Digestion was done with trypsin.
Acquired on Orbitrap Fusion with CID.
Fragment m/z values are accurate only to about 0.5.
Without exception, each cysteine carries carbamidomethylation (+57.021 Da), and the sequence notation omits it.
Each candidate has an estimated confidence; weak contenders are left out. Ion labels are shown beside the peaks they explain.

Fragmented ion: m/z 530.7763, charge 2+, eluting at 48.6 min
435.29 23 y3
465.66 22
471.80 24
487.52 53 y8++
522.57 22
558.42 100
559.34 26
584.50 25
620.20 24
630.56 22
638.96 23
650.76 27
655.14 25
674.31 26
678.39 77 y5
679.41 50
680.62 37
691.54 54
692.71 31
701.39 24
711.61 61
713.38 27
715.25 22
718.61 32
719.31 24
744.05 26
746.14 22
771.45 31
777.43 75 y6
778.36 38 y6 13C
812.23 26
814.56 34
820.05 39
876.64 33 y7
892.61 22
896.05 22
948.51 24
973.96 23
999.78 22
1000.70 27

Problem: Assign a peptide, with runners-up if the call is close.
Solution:
  SPVVNELM(+15.99)R (99%)

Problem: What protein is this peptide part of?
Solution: Nucleolar protein 58 (NOP58, Q9Y2X3), residues 109 to 117.